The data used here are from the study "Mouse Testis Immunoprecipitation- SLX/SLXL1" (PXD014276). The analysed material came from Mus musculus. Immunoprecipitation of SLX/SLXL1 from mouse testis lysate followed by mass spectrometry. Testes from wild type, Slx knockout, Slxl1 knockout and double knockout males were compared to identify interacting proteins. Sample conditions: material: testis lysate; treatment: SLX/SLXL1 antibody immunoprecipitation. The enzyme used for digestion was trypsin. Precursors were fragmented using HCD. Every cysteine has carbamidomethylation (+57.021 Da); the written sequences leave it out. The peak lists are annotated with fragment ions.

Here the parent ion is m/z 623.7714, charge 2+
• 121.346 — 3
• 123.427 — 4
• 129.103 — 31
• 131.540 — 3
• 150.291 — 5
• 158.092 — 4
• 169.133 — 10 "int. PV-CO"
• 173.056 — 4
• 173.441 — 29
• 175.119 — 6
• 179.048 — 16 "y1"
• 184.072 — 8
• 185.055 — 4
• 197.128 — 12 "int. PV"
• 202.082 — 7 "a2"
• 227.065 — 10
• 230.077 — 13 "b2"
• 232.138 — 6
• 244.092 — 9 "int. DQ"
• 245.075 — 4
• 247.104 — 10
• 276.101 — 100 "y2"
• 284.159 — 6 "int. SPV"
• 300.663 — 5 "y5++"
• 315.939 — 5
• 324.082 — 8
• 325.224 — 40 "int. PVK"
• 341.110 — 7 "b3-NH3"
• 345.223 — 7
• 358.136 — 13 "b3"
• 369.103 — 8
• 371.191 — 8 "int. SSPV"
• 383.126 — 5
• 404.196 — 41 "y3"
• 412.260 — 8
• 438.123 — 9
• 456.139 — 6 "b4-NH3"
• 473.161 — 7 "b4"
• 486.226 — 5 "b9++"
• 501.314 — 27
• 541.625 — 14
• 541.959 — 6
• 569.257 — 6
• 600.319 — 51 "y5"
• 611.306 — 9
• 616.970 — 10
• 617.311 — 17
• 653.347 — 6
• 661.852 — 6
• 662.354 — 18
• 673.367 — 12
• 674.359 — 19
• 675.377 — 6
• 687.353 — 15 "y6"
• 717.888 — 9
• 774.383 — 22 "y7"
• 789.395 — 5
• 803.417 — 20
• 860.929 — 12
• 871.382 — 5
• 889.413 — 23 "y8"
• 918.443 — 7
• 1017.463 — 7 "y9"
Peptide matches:
- NDQDSSPVKPC (confidence 0.99)
Molecular formula: C49H79N15O21S | Monoisotopic mass: 1245.5296 Da | Precursor mass error: -1.1 ppm | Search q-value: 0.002 | From protein: Pericentriolar material 1 protein (Pcm1, Q9R0L6) | Position in protein: 1863-1873 | Measured neutral mass: 1245.528 Da | Cleavage: one end was not made by the enzyme | Residues whose order the peaks leave open: N1-D2, P7-V8